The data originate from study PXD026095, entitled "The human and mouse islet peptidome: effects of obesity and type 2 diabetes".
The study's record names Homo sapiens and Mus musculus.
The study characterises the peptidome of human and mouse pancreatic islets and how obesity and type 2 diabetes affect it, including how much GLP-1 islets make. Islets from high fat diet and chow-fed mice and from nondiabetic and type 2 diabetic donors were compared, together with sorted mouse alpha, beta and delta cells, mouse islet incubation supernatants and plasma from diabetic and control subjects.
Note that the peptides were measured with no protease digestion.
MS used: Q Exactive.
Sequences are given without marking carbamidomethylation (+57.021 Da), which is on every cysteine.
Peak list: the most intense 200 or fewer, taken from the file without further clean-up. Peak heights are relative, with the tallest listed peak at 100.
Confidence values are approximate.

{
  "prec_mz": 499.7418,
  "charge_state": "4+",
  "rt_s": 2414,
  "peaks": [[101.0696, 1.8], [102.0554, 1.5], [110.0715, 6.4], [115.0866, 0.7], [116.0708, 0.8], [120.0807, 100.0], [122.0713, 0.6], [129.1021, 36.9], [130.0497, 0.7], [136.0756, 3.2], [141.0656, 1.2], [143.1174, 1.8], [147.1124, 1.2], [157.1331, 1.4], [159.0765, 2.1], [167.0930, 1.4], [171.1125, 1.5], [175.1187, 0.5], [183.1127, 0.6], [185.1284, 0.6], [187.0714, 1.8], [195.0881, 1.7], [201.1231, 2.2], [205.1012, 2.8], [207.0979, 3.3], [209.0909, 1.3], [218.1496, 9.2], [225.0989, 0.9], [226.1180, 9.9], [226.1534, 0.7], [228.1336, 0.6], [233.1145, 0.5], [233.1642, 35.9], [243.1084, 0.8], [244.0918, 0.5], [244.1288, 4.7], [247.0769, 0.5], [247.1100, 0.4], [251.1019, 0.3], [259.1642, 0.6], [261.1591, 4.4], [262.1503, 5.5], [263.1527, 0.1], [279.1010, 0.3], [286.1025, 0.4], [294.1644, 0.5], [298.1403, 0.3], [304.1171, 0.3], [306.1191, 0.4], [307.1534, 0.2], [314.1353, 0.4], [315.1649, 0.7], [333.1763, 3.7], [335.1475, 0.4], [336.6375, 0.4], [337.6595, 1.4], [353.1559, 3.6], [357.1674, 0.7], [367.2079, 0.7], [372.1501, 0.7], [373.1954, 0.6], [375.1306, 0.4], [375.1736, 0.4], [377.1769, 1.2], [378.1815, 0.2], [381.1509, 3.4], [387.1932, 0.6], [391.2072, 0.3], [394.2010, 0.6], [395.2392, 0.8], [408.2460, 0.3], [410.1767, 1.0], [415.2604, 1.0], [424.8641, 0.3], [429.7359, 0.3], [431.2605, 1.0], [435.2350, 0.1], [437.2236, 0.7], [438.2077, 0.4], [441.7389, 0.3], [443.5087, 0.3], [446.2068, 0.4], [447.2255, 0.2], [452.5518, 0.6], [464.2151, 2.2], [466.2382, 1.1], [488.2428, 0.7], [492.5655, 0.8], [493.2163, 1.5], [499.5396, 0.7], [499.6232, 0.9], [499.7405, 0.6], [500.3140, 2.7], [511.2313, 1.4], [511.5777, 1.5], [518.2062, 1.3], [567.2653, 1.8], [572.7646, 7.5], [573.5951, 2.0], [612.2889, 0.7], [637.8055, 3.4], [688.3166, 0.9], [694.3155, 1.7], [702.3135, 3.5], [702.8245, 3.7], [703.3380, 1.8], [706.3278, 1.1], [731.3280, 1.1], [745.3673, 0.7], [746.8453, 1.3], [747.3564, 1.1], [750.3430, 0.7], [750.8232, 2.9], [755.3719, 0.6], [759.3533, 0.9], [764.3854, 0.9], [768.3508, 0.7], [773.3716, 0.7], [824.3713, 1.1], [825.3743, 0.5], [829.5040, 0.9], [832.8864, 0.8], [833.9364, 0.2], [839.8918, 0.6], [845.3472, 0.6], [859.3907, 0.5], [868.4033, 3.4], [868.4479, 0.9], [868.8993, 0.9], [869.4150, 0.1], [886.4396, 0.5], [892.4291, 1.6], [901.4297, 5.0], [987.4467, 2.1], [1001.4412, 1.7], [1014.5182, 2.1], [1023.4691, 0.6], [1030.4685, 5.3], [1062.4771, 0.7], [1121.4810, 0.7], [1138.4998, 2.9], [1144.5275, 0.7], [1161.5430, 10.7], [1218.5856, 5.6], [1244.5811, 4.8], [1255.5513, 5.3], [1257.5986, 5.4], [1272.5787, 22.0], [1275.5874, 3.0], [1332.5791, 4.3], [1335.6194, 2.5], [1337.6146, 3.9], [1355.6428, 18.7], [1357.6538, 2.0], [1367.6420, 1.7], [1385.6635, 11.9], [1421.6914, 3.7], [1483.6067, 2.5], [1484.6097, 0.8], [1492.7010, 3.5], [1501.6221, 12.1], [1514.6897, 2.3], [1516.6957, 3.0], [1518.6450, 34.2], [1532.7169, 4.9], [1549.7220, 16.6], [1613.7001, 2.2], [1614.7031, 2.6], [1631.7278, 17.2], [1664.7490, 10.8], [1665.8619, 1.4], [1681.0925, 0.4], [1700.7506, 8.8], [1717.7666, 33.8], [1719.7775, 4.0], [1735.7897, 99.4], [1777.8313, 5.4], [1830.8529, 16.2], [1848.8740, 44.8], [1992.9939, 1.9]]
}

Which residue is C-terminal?
A, alanine.

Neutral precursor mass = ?
Applying (m/z − 1.00728) × 4 yields 1994.938 Da.

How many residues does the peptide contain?
A total of 17 residues.

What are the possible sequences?
FLGEGHHRVQENQMDKA
Certainty: 99%

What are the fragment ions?
y2 218.1496
y3 333.1763
y3^2 167.0930
y4 464.2151
y9 1062.4771
y10 1218.5856
y11 1355.6428
y11^3 452.5518
y12 1492.7010
y13 1549.7220
y14^2 839.8918
y15 1735.7897
y15^2 868.4033
y16 1848.8740
b2 261.1591
b4 447.2255
b13 1532.7169
b13^3 511.5777
y2-17 201.1231
y3-18 315.1649
y4-18 446.2068
y15-18 1717.7666
y15-18^2 859.3907
y16-18 1830.8529
a2 233.1642
precursor^4 499.7405
int. LG-28 143.1174
int. GE-28 159.0765
int. LG 171.1125
int. GE 187.0714
int. GH 195.0881
int. VQ 228.1336
int. NQ 243.1084
int. EN 244.0918
int. DK 244.1288
int. HR 294.1644
int. QEN 372.1501
int. QMD 375.1306
int. GEGH 381.1509
int. GHHR 488.2428
Imm-Q 101.0696
Imm-E 102.0554
Imm-H 110.0715
Imm-F 120.0807
y15^2 iso1 868.8993
Probable co-eluting peptide: HSQGTFTSDYSKYLDSR/4 at m/z 498.73, with y1 175.1187, b2 225.0989, y2 262.1503, b3 353.1559, y3 377.1769, b4 410.1767, y7 868.4479